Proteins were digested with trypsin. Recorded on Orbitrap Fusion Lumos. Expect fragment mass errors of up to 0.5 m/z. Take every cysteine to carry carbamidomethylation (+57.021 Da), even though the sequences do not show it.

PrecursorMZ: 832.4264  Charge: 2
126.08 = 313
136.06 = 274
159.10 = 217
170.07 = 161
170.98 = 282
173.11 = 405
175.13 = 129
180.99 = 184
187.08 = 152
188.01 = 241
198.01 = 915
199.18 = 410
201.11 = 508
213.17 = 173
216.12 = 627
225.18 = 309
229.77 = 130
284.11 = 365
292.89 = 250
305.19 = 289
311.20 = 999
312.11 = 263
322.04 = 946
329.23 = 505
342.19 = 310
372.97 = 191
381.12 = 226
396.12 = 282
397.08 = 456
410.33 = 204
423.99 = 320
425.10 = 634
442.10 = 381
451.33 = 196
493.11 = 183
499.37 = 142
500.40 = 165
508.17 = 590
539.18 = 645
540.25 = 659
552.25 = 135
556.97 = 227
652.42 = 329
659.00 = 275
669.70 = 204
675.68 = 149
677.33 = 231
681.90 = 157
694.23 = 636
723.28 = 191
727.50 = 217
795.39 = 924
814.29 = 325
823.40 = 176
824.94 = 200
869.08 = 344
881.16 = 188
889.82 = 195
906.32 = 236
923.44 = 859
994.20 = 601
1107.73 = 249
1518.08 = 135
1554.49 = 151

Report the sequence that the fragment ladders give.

Precursor m/z 832.4264, charge 2+, neutral mass 1662.838 Da.

Stepping through the y ions from the C-terminus, beginning from water plus a proton (19.018):
y1 175.13: +156.11 = R
y2 322.04: +146.91 = F
y3 451.33: +129.29 = E
y4 508.17: +56.84 = G
y5 694.23: +186.06 = W
y6 795.39: +101.16 = T
y7 923.44: +128.05 = K/Q
y8 994.20: +70.76 = A
Delta (MH+ - last y): 669.65 = an unresolved gap

b ions in order from the N-terminus, measured from a proton (1.007):
b2 216.12: +215.11 = a gap, perhaps K/Q + S, or N + T
b3 329.23: +113.11 = L/I
b4 442.10: +112.87 = L/I
b5 556.97: +114.87 = D

Between the cleavages of b 556.97 and y 994.20, by the precursor mass: 113.68 = L/I

Putting the steps together: <gap 215.11>LLDLA(K/Q)TWGEFR. This is not a full sequence. Each L may be isoleucine.

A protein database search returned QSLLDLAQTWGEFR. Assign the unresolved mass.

- QS: calculated 215.091, observed 215.11
Peptide mass: 1662.837 Da (calculated).

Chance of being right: 99%
Fragment ions: 159.10: W immonium; 175.13: y1; 188.01: a2; 198.01: b2-H2O; 216.12: b2; 305.19: y2-NH3; 311.20: b3-H2O; 322.04: y2; 329.23: b3; 425.10: b4-NH3; 442.10: b4; 451.33: y3; 508.17: y4; 539.18: b5-H2O; 540.25: b5-NH3; 556.97: b5; 652.42: b6-H2O; 677.33: y5-NH3; 694.23: y5; 723.28: b7-H2O; 795.39: y6; 823.40: precursor-H2O²⁺; 906.32: y7-NH3; 923.44: y7; 994.20: y8